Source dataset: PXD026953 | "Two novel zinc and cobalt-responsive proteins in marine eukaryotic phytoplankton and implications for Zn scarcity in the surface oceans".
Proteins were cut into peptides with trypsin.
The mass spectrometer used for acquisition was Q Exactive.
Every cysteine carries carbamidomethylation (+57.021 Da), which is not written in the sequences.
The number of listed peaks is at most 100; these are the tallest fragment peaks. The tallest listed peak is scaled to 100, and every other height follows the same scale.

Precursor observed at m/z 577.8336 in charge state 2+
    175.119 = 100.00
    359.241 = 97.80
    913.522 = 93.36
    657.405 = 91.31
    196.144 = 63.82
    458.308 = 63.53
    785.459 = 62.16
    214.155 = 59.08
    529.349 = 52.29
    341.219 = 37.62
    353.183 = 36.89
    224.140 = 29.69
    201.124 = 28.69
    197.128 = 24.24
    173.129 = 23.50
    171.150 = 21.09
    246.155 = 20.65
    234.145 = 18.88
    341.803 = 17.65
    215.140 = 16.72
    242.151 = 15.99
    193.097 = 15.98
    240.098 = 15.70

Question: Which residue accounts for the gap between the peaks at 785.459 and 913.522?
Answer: The residue matching the gap of 128.063 is glutamine (Q), residue mass 128.059.

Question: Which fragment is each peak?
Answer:
| m/z | ion |
|---|---|
| 175.119 | y1+ +R |
| 246.155 | y2+ +A |
| 359.241 | y3+ +L |
| 458.308 | y4+ +V |
| 529.349 | y5+ +A |
| 657.405 | y6+ +Q |
| 785.459 | y7+ +Q |
| 913.522 | y8+ +Q |
| 242.151 | b2+ +QL |
| 224.140 | b2-H2O+ |
| 353.183 | b3-NH3+ |
| 214.155 | a2+ |

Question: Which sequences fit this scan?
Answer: QLQQQAVLAR, probability 0.99

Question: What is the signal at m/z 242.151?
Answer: The signal at m/z 242.151 corresponds to b2+, namely the first 2 residues (QL), charge 1+.

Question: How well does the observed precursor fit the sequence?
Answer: Error -3.6 ppm vs. calculated m/z 577.8357.